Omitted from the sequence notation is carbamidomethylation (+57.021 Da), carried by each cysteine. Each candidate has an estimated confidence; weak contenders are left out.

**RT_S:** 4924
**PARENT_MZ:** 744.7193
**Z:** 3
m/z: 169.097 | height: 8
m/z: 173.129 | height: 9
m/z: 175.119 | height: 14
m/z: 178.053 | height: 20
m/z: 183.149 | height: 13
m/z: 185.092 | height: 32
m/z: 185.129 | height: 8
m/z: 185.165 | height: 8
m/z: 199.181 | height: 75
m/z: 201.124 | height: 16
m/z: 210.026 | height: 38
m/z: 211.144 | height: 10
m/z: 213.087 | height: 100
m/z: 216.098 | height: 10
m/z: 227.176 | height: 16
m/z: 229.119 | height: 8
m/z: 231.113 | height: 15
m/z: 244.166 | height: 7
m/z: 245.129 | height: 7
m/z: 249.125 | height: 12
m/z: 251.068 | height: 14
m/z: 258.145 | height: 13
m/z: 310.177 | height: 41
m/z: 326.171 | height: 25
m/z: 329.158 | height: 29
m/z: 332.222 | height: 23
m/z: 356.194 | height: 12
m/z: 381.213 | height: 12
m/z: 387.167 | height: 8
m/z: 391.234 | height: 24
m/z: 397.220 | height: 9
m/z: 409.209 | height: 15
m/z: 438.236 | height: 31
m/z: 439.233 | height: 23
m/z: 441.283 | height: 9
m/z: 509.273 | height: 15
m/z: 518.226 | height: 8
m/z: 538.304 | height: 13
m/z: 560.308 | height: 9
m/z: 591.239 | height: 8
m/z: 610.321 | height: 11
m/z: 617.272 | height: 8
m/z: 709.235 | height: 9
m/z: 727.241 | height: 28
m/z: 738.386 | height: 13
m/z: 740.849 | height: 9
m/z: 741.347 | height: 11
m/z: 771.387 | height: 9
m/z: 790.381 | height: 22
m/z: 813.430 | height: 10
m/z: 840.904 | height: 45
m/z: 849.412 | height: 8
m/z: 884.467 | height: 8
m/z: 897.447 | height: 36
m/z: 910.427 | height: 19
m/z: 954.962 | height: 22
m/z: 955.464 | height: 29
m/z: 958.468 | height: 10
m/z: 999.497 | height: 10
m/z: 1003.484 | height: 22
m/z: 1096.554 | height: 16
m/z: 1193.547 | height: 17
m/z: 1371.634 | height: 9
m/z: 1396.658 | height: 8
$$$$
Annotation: 310.177 -> y2, 381.213 -> y3, 438.236 -> y4, 509.273 -> y5, 610.321 -> y6, 910.427 -> y9, 1193.547 -> y12, 740.849 -> y14^2, 790.381 -> y15^2, 840.904 -> y16^2, 897.447 -> y17^2, 954.962 -> y18^2, 1003.484 -> y19^2, 227.176 -> b2, 738.386 -> b14-H2O^2, 199.181 -> a2, 326.171 -> int(IPD), 741.347 -> y14^2+i, 955.464 -> y18^2+i
Putative IDs:
  LIPDLTVMRPADGNETAGAYK - very strong, 99%
Mods: none
Chemical formula: C97H158N26O32S
Theoretical neutral mass: 2231.1256 Da
Error: +4.7 ppm
Share of listed intensity explained: 41%
Backbone bonds with an ion: 13 of 20
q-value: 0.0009
Precursor neutral mass: 2231.136 Da

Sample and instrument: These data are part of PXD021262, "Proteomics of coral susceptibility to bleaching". Conditions of this sample: organism: Montipora capitata; material: coral tissue and skeletal matrix. Protein digestion was performed with trypsin. Run on Q Exactive, fragmented with HCD.